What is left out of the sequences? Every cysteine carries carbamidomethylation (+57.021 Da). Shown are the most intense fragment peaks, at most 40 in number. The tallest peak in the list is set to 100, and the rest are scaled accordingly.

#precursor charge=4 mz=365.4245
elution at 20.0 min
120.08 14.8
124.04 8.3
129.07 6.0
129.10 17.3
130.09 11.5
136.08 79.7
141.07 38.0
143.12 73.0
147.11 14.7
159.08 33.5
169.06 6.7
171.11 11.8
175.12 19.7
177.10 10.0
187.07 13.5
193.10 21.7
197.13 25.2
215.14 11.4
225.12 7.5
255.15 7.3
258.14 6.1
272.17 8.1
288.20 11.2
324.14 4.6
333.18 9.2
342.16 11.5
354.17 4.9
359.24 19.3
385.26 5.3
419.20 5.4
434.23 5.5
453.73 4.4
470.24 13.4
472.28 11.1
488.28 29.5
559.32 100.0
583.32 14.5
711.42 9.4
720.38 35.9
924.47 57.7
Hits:
* GEQGYGFHLHGEK - confident
PTMs: none | Precursor mass error: +0.1 ppm | Explained intensity: 44% | Measured neutral mass: 1457.669 Da | Order taken from the database: G1-E2, Q3-Y5, G11-E12
Explained peaks:
136.08 Imm-Y
924.47 y8
720.38 y6
159.08 a2
129.10 y1-H2O
120.08 Imm-F
147.11 y1
583.32 y5
187.07 b2
470.24 y4
342.16 internal GFH
130.09 y1-NH3
333.18 y3
169.06 b2-H2O
258.14 y2-H2O
434.23 y7 2+
453.73 y8-H2O 2+

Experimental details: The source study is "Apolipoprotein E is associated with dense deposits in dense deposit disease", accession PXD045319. This one is from Homo sapiens. Sample conditions: material: laser-microdissected glomeruli (FFPE kidney biopsy). The peptides result from digestion with trypsin.